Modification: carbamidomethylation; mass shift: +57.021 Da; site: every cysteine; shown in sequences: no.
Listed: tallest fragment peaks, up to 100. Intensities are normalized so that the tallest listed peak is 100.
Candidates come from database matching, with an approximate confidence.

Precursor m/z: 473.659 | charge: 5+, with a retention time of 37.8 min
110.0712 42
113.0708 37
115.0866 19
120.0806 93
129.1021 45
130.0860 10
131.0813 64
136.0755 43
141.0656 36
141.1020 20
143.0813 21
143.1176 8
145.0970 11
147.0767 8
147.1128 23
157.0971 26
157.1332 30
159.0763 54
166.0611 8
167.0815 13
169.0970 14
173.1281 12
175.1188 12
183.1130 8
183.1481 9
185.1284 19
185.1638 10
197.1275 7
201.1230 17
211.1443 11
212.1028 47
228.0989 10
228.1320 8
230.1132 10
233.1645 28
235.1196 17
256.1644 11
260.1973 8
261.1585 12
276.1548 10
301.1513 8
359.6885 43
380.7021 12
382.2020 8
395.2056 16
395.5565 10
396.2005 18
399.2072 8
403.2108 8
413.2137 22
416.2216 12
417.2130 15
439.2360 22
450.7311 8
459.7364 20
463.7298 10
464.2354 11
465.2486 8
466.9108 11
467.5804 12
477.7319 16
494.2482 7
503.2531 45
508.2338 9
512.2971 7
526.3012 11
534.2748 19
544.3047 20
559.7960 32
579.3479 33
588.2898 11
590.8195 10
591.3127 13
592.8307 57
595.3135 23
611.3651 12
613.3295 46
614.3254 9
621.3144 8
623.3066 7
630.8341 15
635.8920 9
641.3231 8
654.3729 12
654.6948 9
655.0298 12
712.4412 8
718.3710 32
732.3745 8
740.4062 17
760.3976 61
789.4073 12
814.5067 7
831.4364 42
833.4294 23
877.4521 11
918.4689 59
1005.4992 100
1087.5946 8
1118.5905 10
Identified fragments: y(1) +R = 175.1188, y(3) +HS = 399.2072, y(4) +I = 512.2971, y(5) +V = 611.3651, y(6) +E = 740.4062, y(7)++ +H = 439.2360, y(9) +PI = 1087.5946, y(9)++ = 544.3047, y(10)++ +P = 592.8307, y(10)+++ = 395.5565, y(17)+++ = 654.6948, b(2) +PA = 169.0970, b(4) +PH = 403.2108, b(8)++ = 396.2005, b(9)++ +Y = 477.7319, b(10)++ +L = 534.2748, b(11)++ +L = 590.8195, a(2) = 141.1020, imm H = 110.0712, imm Y = 136.0755, y(17)+++ isotope = 655.0298
Best hit: PAPHPGPHYLLPPIHEVIHSR, firm, 99%
Formula: C111H166N32O26; Calculated monoisotopic mass: 2363.2651 Da; Matched intensity: 19%; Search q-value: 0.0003; Source protein: Hyaluronan and proteoglycan link protein 2 (Hapln2, Q9ESM3); Stretches of unproven order: P1-A2, P3-H4, P5-H8, P13-I14, H19-S20

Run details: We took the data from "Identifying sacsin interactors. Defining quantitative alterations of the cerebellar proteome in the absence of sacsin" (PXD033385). The study's record names Homo sapiens and Mus musculus. The sample: strain: C57BL/6; material: cerebellum; genotype: Sacs knockout; extract: whole tissue lysate (8 M urea); method: Orbitrap Exploris 480. Enzyme: trypsin. Tandem mass spectra were obtained by HCD.